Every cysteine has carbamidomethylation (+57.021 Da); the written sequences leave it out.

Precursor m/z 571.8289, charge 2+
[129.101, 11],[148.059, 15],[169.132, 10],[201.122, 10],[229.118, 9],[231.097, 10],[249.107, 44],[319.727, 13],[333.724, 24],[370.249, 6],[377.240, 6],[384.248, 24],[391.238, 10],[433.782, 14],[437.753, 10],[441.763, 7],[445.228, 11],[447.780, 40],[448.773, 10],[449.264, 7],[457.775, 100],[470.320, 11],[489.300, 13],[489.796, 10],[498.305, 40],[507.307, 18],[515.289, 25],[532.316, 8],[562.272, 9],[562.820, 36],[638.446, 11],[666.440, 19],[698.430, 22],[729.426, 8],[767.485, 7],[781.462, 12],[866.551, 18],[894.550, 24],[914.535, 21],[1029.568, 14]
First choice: LDGKRKPVTE
Assignment confidence: confident, 99%
Mods: none; Molecular formula: C49H87N15O16; Monoisotopic mass: 1141.6455 Da; Intensity explained: 69%; Observed mass: 1141.643 Da
Interpreted peaks: {"457.775": "y8 2+", "249.107": "y2", "447.780": "b8 2+", "498.305": "b9 2+", "562.820": "parent-H2O 2+", "515.289": "y9 2+", "894.550": "b8", "698.430": "b6", "914.535": "y8", "866.551": "a8", "148.059": "y1", "1029.568": "y9", "489.300": "b9-H2O 2+", "470.320": "internal GKRK", "445.228": "y4", "231.097": "y2-H2O", "201.122": "a2", "448.773": "y8-H2O 2+", "489.796": "b9-NH3 2+", "229.118": "b2", "729.426": "y6", "449.264": "y8-NH3 2+"}

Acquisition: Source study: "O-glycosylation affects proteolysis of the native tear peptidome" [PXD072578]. The biological source of the sample is Homo sapiens. Sample details: material: tear fluid; extract: endogenous peptides (10 kDa filtrate). A protease was not used on the sample before the peptides were measured. Acquisition details: instrument Orbitrap Eclipse, fragmentation HCD.